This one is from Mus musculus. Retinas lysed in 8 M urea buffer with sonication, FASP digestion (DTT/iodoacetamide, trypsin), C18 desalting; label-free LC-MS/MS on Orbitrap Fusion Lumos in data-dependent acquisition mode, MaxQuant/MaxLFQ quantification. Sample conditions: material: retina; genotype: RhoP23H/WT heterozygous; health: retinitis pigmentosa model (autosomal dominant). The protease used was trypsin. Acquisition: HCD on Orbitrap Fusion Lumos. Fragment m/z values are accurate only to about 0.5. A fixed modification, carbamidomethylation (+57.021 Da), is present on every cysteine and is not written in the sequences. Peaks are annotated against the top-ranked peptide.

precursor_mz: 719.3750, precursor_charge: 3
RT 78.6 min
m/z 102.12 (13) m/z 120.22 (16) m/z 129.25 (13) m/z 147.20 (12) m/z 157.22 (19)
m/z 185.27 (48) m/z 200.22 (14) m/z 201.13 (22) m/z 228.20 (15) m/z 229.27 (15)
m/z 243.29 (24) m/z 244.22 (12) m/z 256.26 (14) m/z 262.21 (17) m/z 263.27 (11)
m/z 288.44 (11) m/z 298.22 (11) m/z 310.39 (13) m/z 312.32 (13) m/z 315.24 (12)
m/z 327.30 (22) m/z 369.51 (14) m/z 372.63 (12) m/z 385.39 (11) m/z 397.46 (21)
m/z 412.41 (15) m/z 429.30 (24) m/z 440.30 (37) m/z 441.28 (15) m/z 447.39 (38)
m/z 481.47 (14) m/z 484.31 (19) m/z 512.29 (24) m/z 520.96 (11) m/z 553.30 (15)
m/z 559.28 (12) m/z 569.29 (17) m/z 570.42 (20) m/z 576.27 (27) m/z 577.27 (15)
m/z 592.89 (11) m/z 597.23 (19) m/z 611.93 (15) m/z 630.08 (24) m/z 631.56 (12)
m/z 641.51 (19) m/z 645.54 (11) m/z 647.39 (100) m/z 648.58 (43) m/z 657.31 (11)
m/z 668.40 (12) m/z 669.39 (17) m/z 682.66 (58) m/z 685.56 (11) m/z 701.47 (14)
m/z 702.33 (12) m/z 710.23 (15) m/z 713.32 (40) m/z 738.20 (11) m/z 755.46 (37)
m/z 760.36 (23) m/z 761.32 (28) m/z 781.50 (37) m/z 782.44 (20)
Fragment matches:
ion	m/z
y1	147.20
y2	262.21
y4	447.39
y5	576.27
y6	647.39
y7	760.36
y11++	631.56
b2	185.27
b3	298.22
b5	440.30
b6	553.30
b7	682.66
b8	781.50
b10++	512.29
b12++	641.51
a2	157.22
precursor-H2O+++	713.32
b5 isotope	441.28
y6 isotope	648.58
b8 isotope	782.44
Shortlist: {"IAIAALEVLEEENLAENADK picked at isotope +1": "75%", "IAIAALEVLEEEN(+0.98)LAENADK": "10%"}
Either deamidation, or the instrument picked a heavier isotope.
Taxon: Mus musculus